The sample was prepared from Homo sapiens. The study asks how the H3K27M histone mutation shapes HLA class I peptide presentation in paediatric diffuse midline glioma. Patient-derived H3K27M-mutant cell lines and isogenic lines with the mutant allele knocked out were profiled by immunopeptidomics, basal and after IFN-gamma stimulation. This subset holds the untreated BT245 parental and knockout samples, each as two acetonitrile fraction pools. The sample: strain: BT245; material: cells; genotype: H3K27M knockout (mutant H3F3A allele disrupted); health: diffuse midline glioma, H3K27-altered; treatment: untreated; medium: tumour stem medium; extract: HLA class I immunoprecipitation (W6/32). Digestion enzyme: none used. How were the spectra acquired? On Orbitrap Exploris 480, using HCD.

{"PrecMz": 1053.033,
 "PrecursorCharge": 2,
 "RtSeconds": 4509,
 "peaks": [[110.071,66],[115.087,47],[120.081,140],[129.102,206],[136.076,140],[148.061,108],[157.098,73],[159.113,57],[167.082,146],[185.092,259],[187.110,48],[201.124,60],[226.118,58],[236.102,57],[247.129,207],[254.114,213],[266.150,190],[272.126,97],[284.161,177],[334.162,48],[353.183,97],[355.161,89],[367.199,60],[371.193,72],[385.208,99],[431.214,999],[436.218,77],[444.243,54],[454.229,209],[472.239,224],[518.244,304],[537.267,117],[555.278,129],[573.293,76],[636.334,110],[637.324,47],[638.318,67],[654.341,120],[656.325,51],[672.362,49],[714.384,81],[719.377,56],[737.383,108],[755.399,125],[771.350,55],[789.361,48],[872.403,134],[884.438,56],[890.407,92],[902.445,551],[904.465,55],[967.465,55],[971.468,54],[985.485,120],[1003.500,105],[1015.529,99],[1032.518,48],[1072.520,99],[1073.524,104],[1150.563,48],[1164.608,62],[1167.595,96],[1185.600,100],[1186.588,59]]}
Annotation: 148.061 = y1, 157.098 = int. PS-CO, 159.113 = int. SV-CO, 167.082 = int. PS-H2O, 185.092 = int. PS, 187.110 = int. SV, 201.124 = b2, 247.129 = y2, 254.114 = int. PSS-H2O, 266.150 = int. PSV-H2O, 272.126 = int. PSS, 284.161 = int. PSV, 334.162 = y3, 367.199 = b4-H2O, 371.193 = int. SPSV, 385.208 = b4, 431.214 = y4, 444.243 = a5, 454.229 = b5-H2O, 472.239 = b5, 518.244 = y5, 555.278 = b6-H2O, 573.293 = b6, 654.341 = b7-H2O, 672.362 = b7, 755.399 = b8-H2O, 884.438 = y9-H2O, 902.445 = y9, 971.468 = b10-H2O, 1015.529 = y10, 1072.520 = b11-H2O, 1073.524 = b11-H2O iso1, 1185.600 = b12-H2O
ID: SLPSSTVTSETLPSSLSPSVE
Match confidence: confident, 99%
Next best: -
Modified residues: none; Formula: C89H149N21O37; Backbone bonds with an ion: 12 of 20; Source protein: Disks large homolog 1 (DLG1, Q12959); Protein positions: 86-106; Protein's organism: Homo sapiens; Precursor neutral mass: 2104.051 Da